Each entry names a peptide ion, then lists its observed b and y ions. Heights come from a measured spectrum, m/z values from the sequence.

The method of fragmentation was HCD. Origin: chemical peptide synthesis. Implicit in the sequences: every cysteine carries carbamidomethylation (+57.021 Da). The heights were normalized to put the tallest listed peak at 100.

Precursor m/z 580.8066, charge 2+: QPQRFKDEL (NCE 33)
132.10 22 y1
226.12 15 b2
450.74 10 b7++
504.27 26 y4
515.26 100 b8++
516.78 28 y8++
657.35 69 b5
807.44 25 y6
900.47 12 b7
935.49 49 y7
1032.55 21 y8

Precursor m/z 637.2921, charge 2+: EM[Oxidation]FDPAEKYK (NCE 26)
147.11 6 y1
277.09 18 b2
310.18 10 y2
368.21 11 y6++
424.15 3 b3
425.72 2 y7++
438.27 10 y3
499.25 4 y8++
539.18 10 b4
567.31 4 y4
572.77 11 y9++
735.40 100 y6
836.31 4 b7
850.43 17 y7
997.50 36 y8
1127.47 4 b9

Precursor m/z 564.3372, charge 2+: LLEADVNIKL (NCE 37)
132.10 34 y1
227.18 100 b2
260.20 94 y2
356.22 25 b3
373.28 21 y3
487.32 37 y4
586.39 28 y5
701.42 22 y6
772.46 45 y7
901.50 91 y8
1014.58 33 y9

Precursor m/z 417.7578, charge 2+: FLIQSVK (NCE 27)
147.11 4 y1
246.18 3 y2
261.16 21 b2
287.68 3 y5++
333.21 12 y3
344.22 2 y6++
374.24 1 b3
461.27 14 y4
574.36 100 y5
687.44 29 y6

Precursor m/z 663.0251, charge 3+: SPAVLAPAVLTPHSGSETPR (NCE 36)
175.12 3 y1
185.09 28 b2
256.13 63 b3
272.17 6 y2
355.20 17 b4
373.22 4 y3
435.71 13 y8++
468.28 7 b5
484.23 14 y9++
534.76 2 y10++
539.32 2 b6
591.30 1 y11++
640.83 2 y12++
646.32 8 y6
724.88 11 y14++
733.35 20 y7
760.40 4 y15++
870.41 10 y8
967.46 100 y9
1068.51 31 y10
1181.59 29 y11
1280.66 7 y12
1351.70 5 y13
1448.75 8 y14

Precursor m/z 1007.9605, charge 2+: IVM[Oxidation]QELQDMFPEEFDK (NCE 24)
147.11 3 y1
213.16 6 b2
262.14 9 y2
360.20 17 b3
409.21 15 y3
488.25 7 b4
538.25 8 y4
617.30 28 b5
667.29 3 y5
730.38 15 b6
764.35 100 y6
858.44 11 b7
901.88 21 y14++
911.41 30 y7
951.42 2 y15++
973.47 10 b8
1042.45 10 y8
1104.51 13 b9
1157.48 24 y9
1251.57 19 b10
1285.54 18 y10
1398.62 16 y11
1527.67 5 y12
1655.73 4 y13

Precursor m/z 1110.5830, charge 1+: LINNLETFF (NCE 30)
227.18 29 b2
313.15 11 y2
341.22 44 b3
455.26 100 b4
568.35 64 b5
798.44 11 b7